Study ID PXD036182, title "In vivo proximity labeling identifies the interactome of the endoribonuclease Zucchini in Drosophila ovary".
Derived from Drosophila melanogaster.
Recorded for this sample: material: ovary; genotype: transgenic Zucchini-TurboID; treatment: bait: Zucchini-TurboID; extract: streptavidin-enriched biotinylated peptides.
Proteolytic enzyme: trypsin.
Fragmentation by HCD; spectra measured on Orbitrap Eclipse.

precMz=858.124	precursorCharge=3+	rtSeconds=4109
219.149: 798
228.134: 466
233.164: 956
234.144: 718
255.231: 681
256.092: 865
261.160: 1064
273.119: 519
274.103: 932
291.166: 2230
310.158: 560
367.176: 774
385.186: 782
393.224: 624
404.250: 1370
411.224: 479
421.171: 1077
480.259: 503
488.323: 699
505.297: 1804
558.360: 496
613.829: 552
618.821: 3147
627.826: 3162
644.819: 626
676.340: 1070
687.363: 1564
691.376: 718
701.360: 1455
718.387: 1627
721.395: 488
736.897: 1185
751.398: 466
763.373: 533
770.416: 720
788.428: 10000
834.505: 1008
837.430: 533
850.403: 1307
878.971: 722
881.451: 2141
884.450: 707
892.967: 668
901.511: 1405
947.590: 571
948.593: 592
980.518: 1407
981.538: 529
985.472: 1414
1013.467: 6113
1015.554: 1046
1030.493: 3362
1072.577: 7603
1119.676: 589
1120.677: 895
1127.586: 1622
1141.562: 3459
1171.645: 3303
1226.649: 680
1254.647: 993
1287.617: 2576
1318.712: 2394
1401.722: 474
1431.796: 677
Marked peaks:
ion	m/z
int. NL	228.134
int. LF-28	233.164
y_2	234.144
b_3-18	256.092
int. LF	261.160
b_3	274.103
y_3	291.166
int. PWT-18	367.176
int. PWT	385.186
y_4	404.250
b_4	421.171
int. KLFV	488.323
y_5	505.297
b_11-18(2+)	618.821
b_11(2+)	627.826
b_6	676.340
y_6	691.376
b_12(2+)	701.360
b_7	763.373
y_7-18	770.416
y_7	788.428
b_8	850.403
b_16-17(2+)	884.450
b_16(2+)	892.967
y_8	901.511
a_9	985.472
b_9	1013.467
y_9	1015.554
y_10	1072.577
b_10	1141.562
y_11	1171.645
a_11	1226.649
b_11	1254.647
y_12	1318.712
b_12	1401.722
y_13	1431.796
Possible sequences:
- [Acetyl]-SSGFVRSSYKLFVGNLPWTIGSK: secure, 99%
Share of listed intensity explained: 71%; Bond coverage: 18 of 22; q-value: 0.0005; Stretches of unproven order: S1-G3, V5-R6, S22-K23